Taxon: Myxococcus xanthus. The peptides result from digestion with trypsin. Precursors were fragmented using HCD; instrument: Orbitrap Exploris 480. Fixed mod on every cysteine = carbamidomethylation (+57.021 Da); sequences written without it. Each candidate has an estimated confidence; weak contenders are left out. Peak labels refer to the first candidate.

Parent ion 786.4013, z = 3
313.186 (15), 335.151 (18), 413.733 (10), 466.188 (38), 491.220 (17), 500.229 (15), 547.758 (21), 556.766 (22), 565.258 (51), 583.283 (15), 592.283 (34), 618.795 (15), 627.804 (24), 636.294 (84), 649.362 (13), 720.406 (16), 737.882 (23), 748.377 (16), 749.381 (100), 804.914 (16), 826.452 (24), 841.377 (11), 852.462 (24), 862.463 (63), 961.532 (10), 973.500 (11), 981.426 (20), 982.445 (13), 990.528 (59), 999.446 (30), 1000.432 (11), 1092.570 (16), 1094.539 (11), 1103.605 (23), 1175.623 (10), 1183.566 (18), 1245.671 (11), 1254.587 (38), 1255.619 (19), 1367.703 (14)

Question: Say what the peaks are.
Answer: [(335.151, "y2+ +CR"), (466.188, "y3+ +M"), (565.258, "y4+ +V"), (636.294, "y5+ +A"), (749.381, "y6+ +L"), (862.463, "y7+ +L"), (990.528, "y8+ +Q"), (1103.605, "y9+ +L"), (1245.671, "y11+ +AA"), (841.377, "b8+"), (999.446, "b10+ +GT"), (500.229, "b10++"), (556.766, "b11++ +L"), (1183.566, "b12+ +A"), (592.283, "b12++"), (1254.587, "b13+ +A"), (627.804, "b13++"), (1367.703, "b14+ +L"), (748.377, "b15++ +Q"), (804.914, "b16++ +L"), (973.500, "y8-NH3+"), (981.426, "b10-H2O+"), (491.220, "b10-H2O++"), (547.758, "b11-H2O++"), (583.283, "b12-H2O++"), (618.795, "b13-H2O++"), (852.462, "b17-H2O++"), (313.186, "int. ALQ")]

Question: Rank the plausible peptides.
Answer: LDHTTTGDGTLAALQLLAVMCR
Assignment confidence: 0.99
Not ruled out: none

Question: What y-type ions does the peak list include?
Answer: y2, y3, y4, y5, y6, y7, y8, y9 and y11.